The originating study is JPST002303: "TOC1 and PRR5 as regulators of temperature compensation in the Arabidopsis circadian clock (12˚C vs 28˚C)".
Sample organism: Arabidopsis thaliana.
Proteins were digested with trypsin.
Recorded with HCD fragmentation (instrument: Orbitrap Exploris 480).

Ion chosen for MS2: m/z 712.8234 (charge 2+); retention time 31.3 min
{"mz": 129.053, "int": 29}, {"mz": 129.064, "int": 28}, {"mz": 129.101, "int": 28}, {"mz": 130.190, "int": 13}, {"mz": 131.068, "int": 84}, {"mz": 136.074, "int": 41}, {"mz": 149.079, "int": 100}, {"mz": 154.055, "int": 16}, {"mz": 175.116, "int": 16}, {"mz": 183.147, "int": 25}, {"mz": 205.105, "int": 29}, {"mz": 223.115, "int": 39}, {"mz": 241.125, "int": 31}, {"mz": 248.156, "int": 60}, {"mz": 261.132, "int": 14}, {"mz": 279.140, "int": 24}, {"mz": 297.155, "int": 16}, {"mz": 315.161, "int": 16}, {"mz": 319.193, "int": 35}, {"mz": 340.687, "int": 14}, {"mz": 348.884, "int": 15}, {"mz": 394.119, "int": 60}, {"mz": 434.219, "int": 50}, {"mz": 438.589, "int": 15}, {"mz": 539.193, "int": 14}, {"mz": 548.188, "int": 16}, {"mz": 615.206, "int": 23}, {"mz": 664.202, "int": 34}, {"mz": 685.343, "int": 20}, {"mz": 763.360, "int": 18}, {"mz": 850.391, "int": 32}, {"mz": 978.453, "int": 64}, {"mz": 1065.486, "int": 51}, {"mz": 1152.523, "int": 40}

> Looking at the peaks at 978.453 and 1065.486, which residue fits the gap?
Observed difference: 87.033. Matching residue: serine (S). Residue mass: 87.032.

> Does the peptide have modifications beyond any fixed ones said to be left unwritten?
No, there is none to report.

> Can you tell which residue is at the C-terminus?
R, arginine.

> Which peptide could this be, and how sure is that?
GAGSSSGASDSSLWR - almost certain, 99%

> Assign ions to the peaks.
129.064 = b2, 175.116 = y1, 763.360 = y6, 850.391 = y7, 978.453 = y9, 1065.486 = y10, 1152.523 = y11

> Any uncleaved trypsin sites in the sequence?
It has none.

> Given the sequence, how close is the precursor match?
With a calculated m/z of 712.8237, the error comes to -0.4 ppm.

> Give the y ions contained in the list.
y1, y6, y7, y9, y10 and y11.